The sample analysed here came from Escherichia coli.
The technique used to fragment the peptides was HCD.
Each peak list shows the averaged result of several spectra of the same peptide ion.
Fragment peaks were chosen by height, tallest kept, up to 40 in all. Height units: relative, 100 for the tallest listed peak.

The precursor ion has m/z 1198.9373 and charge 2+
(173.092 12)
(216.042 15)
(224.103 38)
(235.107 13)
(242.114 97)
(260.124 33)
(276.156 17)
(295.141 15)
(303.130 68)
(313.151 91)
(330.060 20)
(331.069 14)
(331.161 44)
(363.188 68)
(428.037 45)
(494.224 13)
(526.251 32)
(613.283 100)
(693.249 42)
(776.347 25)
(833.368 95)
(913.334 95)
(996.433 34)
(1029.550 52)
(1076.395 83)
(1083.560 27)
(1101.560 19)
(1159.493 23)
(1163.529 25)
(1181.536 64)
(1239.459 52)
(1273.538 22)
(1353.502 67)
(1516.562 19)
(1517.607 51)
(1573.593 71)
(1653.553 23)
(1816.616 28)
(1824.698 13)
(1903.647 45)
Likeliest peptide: ASTAYSY[+79.9663]GYNYY[+79.9663]GYSYSEK
Match probability: 0.50
Other candidates: ASTAYSY[+79.9663]GYNY[+79.9663]YGYSYSEK (0.25); ASTAYSY[+79.9663]GY[+79.9663]NYYGYSYSEK (0.15); ASTAYSY[+79.9663]GYNYYGY[+79.9663]SYSEK (0.05)
Localization is not certain.
Species: Escherichia coli
Fragment matches for the leading candidate:
276.16 → y2
363.19 → y3
526.25 → y4
613.28 → y5
776.35 → y6
833.37 → y7
1076.40 → y8
1239.46 → y9
1353.50 → y10
1516.56 → y11
1573.59 → y12
1816.62 → y13
1903.65 → y14
260.12 → b3
331.16 → b4
494.22 → b5
242.11 → b3-H2O
313.15 → b4-H2O
173.09 → int TA
235.11 → int AY
331.07 → int SY[+79.9663]
216.04 → imm Y(ph)